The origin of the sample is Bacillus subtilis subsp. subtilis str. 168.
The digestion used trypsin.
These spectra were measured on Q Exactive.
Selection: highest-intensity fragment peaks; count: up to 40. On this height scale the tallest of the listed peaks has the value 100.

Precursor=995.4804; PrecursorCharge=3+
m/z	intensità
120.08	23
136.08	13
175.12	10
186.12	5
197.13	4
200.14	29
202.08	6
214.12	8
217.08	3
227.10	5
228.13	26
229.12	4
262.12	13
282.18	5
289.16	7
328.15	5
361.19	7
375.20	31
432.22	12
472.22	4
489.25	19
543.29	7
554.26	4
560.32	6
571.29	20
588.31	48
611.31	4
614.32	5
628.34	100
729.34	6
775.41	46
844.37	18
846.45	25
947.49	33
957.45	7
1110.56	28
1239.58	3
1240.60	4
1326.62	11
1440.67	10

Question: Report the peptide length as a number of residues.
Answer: 26 residues in total.

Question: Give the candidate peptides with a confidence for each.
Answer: NLFNVPETSSNLDINSEYTAFPVE[Methyl]NR
ID confidence: highly likely
Could also be: none in contention

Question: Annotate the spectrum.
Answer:
immonium F: 120.08
immonium Y: 136.08
y1: 175.12
int(NV-CO): 186.12
int(VP): 197.13
a2: 200.14
int(SN): 202.08
int(NV): 214.12
int(SE): 217.08
int(PE): 227.10
b2: 228.13
int(LD): 229.12
int(FN): 262.12
y2: 289.16
int(PET): 328.15
int(FNV): 361.19
b3: 375.20
y3: 432.22
b4-NH3: 472.22
b4: 489.25
a5: 560.32
b5-NH3: 571.29
b5: 588.31
y5-NH3: 611.31
y5: 628.34
y6: 775.41
y7: 846.45
y8: 947.49
y9: 1110.56
y12: 1440.67

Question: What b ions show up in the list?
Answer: b2, b3, b4 and b5.